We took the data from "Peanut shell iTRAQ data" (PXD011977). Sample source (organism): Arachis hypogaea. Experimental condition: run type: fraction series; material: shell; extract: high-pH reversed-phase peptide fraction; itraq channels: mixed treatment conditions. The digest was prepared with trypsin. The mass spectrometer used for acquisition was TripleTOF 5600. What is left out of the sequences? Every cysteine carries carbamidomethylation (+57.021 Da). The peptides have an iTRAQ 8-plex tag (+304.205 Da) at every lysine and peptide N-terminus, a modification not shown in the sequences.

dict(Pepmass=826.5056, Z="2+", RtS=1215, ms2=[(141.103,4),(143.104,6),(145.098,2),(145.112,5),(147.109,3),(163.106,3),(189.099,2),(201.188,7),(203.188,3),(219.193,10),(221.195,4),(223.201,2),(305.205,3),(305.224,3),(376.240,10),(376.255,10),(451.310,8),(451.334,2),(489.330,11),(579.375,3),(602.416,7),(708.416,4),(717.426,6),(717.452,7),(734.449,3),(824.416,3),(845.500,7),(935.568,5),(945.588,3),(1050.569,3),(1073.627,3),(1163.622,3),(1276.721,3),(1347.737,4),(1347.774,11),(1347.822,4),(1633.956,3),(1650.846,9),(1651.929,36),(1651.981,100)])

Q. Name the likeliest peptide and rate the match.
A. AILDQVEQK - very strong, 99%

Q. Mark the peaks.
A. 376.255 b1, 451.310 y1, 489.330 b2, 579.375 y2, 602.416 b3, 708.416 y3, 717.452 b4, 845.500 b5, 1050.569 y6, 1073.627 b7, 1276.721 y8, 1651.981 prec

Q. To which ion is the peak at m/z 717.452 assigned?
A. m/z 717.452 represents b4, namely the first 4 residues (AILD), charge 1+.

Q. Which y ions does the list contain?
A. y1, y2, y3, y6 and y8.